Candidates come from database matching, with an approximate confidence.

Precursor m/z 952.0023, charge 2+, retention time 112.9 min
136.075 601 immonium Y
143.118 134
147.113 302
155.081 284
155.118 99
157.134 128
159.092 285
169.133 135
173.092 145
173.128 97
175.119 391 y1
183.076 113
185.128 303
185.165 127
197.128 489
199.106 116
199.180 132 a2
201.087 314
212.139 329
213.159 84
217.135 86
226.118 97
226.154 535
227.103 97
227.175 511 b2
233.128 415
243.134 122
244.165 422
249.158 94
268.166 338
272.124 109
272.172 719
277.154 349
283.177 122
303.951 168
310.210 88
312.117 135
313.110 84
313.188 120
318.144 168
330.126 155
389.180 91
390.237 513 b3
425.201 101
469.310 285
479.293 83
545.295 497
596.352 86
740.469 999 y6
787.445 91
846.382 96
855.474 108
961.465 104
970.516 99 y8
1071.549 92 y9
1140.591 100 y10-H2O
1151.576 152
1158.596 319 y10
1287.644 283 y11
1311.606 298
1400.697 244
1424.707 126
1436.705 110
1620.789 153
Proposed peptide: LLYLLESTDDPIIIER [0.90]
Modified residues: none | Elemental formula: C87H143N19O28 | Precursor error: -23.6 ppm | Explained intensity: 28%

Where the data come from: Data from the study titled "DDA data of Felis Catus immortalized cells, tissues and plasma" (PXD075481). The sample under study is from Felis catus. Resource study building a PeptideAtlas of the domestic cat proteome from immortalized feline cell lines, several tissues and serum using DDA proteomics. Tissues come from a single healthy cat, acquired as technical replicate runs; the aim is identification coverage, not comparison between groups. The sample: material: brain tissue; health: healthy. Enzyme used for proteolysis: trypsin. Peptides were fragmented with HCD and the spectra were recorded on Q Exactive HF.